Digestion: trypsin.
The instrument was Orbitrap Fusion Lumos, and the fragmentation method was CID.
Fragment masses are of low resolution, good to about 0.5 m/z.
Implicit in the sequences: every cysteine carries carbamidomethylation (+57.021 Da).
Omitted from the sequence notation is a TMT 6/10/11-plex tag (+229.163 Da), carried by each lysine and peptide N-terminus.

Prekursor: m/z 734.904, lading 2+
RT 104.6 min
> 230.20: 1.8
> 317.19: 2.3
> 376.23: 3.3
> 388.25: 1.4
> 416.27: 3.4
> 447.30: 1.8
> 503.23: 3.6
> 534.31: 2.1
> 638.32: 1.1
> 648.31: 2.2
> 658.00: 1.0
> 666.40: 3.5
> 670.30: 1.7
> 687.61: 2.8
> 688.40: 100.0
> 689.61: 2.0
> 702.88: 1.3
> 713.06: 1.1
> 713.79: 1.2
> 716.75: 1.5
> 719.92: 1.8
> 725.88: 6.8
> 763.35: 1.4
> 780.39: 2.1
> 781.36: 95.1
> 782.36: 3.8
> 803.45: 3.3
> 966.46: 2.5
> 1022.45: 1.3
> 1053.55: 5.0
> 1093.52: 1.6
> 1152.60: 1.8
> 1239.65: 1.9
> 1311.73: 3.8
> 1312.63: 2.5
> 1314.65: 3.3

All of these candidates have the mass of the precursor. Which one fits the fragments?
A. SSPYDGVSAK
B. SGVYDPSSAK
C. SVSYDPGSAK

SVSYDPGSAK, candidate C.

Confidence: near certain
Peak annotations: 317.19 -> b1, 376.23 -> y1, 388.25 -> a2, 416.27 -> b2, 447.30 -> y2, 503.23 -> b3, 534.31 -> y3, 648.31 -> b4-H2O, 666.40 -> b4, 688.40 -> y5, 725.88 -> precursor-H2O++, 763.35 -> b5-H2O, 781.36 -> b5, 782.36 -> b5 isotope, 803.45 -> y6, 966.46 -> y7, 1022.45 -> b8, 1053.55 -> y8, 1093.52 -> b9